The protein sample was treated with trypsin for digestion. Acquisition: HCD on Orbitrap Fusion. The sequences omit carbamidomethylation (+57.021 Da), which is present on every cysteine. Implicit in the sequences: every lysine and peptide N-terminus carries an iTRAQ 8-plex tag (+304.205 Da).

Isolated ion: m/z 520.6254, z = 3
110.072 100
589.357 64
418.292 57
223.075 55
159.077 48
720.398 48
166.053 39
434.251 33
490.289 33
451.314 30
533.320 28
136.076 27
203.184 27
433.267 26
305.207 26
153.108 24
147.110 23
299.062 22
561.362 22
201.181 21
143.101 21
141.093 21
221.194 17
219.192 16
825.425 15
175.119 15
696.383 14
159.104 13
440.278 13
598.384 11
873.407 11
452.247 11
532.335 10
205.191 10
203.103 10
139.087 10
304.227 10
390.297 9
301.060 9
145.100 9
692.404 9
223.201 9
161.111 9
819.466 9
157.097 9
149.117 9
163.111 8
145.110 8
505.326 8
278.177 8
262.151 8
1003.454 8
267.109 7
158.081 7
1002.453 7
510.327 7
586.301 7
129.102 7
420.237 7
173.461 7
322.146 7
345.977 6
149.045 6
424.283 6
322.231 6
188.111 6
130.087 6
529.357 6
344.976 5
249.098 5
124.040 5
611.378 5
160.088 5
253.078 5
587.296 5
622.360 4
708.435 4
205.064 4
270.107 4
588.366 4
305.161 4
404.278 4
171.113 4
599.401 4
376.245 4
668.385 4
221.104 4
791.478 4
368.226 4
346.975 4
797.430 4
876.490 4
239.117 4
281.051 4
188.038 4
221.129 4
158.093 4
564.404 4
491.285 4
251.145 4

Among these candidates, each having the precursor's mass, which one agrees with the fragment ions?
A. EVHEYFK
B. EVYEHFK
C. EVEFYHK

Answer: B

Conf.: probable
Explained peaks: 451.314 -> y1, 598.384 -> y2, 368.226 -> y3^2, 434.251 -> b1, 533.320 -> b2, 696.383 -> b3, 825.425 -> b4, 505.326 -> a2, 668.385 -> a3, 797.430 -> a4, 110.072 -> immonium H, 136.076 -> immonium Y